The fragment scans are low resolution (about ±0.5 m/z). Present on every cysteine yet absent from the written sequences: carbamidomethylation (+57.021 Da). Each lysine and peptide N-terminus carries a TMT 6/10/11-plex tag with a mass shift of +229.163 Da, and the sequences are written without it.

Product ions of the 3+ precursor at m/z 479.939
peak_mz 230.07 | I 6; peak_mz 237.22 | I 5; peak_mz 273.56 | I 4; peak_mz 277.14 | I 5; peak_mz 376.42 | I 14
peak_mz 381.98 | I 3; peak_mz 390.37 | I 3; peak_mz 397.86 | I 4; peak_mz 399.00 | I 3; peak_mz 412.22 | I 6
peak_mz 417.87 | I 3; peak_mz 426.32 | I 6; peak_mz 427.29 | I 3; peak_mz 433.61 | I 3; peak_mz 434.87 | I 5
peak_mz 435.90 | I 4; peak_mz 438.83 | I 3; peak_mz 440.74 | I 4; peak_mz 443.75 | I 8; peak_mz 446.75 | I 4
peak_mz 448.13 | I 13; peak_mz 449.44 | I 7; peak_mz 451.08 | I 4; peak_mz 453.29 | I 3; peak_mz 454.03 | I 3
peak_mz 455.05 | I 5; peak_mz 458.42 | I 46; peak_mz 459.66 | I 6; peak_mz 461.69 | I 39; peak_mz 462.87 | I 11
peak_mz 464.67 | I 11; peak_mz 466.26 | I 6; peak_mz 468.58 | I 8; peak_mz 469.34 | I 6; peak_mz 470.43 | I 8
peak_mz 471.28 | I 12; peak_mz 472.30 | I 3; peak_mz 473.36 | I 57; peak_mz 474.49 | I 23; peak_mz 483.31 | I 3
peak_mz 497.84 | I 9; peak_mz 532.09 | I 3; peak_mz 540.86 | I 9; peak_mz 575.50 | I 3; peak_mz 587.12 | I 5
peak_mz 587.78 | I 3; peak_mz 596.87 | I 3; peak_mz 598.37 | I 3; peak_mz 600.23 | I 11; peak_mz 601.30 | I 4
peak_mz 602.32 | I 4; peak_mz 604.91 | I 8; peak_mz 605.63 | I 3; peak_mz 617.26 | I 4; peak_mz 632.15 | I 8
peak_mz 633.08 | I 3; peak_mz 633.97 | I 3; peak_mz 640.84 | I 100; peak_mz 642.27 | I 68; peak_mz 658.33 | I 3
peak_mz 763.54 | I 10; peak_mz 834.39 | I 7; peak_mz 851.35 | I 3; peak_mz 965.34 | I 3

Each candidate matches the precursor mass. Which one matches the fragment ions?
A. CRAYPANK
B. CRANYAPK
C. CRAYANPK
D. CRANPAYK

The answer is C. Matched fragment ions of the b and y series: 9 for A, 11 for B, 14 for C and 6 for D.

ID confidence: confident, 99%
Peak assignments: y1 at 376.42 | b5(2+) at 426.32 | y6(2+) at 446.75 | y2 at 473.36 | y2 iso1 at 474.49 | b6(2+) at 483.31 | b3-NH3 at 600.23 | b3-NH3 iso1 at 601.30 | b3 at 617.26 | y4 at 658.33 | b5 at 851.35 | b6 at 965.34